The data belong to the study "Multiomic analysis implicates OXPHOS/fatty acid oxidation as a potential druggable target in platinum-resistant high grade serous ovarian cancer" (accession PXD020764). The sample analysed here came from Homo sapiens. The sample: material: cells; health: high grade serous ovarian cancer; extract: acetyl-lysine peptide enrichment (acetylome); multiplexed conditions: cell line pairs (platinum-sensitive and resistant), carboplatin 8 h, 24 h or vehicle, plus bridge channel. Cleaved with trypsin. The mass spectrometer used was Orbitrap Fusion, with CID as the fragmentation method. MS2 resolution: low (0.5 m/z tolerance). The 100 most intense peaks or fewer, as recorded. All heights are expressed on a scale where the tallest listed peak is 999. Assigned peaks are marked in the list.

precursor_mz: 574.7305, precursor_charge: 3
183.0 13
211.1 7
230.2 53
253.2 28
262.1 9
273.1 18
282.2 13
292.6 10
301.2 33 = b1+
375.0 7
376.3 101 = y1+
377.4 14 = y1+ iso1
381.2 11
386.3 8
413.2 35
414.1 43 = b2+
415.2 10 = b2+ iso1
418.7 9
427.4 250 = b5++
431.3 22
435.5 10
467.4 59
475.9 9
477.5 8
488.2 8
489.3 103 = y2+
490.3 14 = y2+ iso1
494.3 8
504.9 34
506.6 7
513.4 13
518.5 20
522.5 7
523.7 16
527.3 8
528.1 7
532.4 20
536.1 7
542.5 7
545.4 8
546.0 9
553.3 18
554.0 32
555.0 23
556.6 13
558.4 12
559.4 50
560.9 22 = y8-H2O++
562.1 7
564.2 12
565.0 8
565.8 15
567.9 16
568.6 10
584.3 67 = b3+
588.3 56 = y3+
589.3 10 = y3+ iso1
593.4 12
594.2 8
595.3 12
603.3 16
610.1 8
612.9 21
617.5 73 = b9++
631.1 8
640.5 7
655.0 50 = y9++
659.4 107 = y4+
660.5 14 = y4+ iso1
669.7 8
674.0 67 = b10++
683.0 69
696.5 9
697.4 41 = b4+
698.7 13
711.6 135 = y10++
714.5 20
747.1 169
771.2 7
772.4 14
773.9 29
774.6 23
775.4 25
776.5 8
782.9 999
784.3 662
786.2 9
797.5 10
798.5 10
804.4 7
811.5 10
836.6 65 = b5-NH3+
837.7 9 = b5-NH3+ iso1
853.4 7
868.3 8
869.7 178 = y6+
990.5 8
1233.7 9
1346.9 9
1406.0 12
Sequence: [+229.1629]-AIK[+42.0106]LRPIAVIK[+229.1629] 99%
PTMs: a TMT 6/10/11-plex tag on the N-terminus, acetylation on K3 and a TMT 6/10/11-plex tag on K11 | Formula: C76[13C]8H150N18[15N]2O17 | Theoretical neutral mass: 1721.1697 Da | Precursor mass error: -0.0 ppm | Share of listed intensity explained: 33% | Bond coverage: 9 of 10 | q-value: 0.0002 | Protein: RNA-splicing ligase RtcB homolog (RTCB, Q9Y3I0) | Organism: Homo sapiens